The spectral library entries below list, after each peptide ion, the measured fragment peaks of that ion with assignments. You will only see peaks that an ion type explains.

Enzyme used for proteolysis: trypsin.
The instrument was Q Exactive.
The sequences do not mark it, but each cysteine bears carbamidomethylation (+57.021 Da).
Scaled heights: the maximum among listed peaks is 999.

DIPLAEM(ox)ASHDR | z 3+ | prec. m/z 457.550
201.12/999 [a2]
110.07/752 [immonium H]
175.12/424 [y1]
868.39/262 [y8-64]
668.31/198 [y6-64]
585.27/142 [y5]
797.35/101 [y7-64]
102.06/93 [immonium E]
514.24/79 [y4]
981.47/72 [y9-64]
427.20/68 [y3]
732.30/54 [y6]
290.14/54 [y2]
421.24/52 [b4-18]
411.22/47 [PLAE internal]
Chance of being right: 99%

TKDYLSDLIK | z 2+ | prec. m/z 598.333
129.10/999 [y1-18]
966.51/538 [y8]
86.10/456 [immonium L/I]
84.08/338 [immonium K-17]
851.49/287 [y7]
147.11/240 [y1]
316.15/139 [LSD internal]
688.42/131 [y6]
575.34/126 [y5]
130.09/121 [y1-17]
230.15/121 [b2]
345.18/100 [b3]
373.28/95 [y3]
136.08/87 [immonium Y]
429.23/84 [LSDL internal]
260.20/80 [y2]
392.18/78 [DYL internal]
479.22/61 [DYLS internal]
212.14/55 [b2-18]
488.31/51 [y4]
823.38/40 [b7]
298.14/26 [LSD-18 internal]
327.17/20 [b3-18]
Chance of being right: 99%

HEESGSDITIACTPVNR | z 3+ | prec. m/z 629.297
817.40/999 [y7]
938.39/932 [b9-18]
742.26/857 [b7]
746.36/708 [y6]
956.40/496 [b9]
485.28/446 [y4]
930.48/280 [y8]
855.35/266 [b8]
586.33/220 [y5]
267.11/129 [b2]
468.26/102 [y4-17]
724.26/102 [b7-18]
187.14/83 [IT-28 internal]
175.12/76 [y1]
627.24/65 [b6]
827.35/65 [a8]
378.14/54 [b3-18]
215.14/52 [IT internal]
729.34/46 [y6-17]
214.12/45 [VN internal]
609.22/43 [b6-18]
396.15/40 [b3]
272.14/39 [y2-17]
197.13/38 [PV internal]
1140.52/34 [b11]
540.21/32 [b5]
800.38/31 [y7-17]
169.13/31 [PV-28 internal]
239.11/30 [a2]
728.35/28 [y6-18]
483.18/26 [b4]
284.66/26 [y5-18^2]
799.39/24 [y7-18]
249.10/22 [b2-18]
289.16/22 [y2]
388.23/21 [y3]
133.04/21 [immonium C(cam)]
Chance of being right: 99%